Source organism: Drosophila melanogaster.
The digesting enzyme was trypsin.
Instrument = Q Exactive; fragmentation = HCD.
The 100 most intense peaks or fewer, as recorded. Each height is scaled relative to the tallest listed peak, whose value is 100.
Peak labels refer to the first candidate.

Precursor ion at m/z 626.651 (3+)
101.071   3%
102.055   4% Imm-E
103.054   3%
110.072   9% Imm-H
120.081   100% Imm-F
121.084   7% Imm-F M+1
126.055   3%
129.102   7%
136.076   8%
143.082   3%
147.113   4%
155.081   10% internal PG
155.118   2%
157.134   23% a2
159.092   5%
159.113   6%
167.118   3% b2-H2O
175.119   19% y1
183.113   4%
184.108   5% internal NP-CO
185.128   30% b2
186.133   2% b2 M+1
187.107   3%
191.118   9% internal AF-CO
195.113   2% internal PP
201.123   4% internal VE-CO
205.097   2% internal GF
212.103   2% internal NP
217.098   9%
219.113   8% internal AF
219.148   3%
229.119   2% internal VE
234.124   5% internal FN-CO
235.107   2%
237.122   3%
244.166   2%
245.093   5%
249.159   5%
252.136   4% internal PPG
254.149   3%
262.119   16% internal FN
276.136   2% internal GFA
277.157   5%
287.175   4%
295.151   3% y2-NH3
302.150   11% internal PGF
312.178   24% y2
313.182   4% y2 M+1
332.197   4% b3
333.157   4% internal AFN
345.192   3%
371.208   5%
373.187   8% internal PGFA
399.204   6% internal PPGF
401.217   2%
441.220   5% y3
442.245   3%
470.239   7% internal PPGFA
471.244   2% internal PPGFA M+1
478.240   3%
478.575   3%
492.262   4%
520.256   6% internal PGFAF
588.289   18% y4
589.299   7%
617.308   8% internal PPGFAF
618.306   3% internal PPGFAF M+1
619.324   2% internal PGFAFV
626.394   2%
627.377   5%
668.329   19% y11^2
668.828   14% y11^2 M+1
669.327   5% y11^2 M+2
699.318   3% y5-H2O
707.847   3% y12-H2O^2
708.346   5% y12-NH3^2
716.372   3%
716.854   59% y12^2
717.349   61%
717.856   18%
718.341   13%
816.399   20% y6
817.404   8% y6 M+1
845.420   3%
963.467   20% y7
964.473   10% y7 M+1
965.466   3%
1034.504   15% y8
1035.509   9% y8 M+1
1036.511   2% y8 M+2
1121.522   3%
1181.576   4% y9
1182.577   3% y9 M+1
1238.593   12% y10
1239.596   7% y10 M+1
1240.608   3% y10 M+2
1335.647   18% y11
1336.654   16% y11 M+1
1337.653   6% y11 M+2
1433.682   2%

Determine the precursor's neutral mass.
1876.931 Da, found by subtracting 1.00728 from the m/z and multiplying the difference by 3.

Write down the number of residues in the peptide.
The peptide has 16 residues.

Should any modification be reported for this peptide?
No, there is none to report.

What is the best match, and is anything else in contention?
IAFNPPGFAFVEFEHR
P(correct): 0.99